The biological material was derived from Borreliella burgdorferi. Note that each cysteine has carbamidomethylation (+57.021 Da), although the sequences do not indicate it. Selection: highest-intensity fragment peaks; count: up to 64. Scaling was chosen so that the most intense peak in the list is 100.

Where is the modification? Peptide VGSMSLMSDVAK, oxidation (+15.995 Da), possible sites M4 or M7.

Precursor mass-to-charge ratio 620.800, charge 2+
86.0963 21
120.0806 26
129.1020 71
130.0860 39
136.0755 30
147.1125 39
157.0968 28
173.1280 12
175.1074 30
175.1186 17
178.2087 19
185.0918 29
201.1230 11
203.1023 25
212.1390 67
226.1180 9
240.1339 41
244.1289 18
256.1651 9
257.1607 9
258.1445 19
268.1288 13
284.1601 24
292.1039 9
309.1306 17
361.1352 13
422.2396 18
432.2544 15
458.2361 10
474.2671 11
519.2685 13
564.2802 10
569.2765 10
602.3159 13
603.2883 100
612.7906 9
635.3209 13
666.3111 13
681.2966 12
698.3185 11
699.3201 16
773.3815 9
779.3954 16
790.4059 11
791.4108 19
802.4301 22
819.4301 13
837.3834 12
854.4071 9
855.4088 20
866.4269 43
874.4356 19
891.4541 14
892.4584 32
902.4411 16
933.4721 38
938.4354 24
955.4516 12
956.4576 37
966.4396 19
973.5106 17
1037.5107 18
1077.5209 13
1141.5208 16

M7 fits y6 at 666.3111, y7 at 779.3954 and y8 at 866.4269; the alternative, M4, fails to. Site assignment: M7 (VGSMSLM[Oxidation]SDVAK).

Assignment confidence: secure
Explained peaks:
147.1125,y1
666.3111,y6
779.3954,y7
866.4269,y8
1141.5208,y11
157.0968,b2
244.1289,b3
130.0860,y1-NH3
201.1230,y2-NH3
602.3159,y6-CH4SO
802.4301,y8-CH4SO
933.4721,y9-CH4SO
1077.5209,y11-CH4SO
226.1180,b3-H2O
129.1020,a2
86.0963,L/I immonium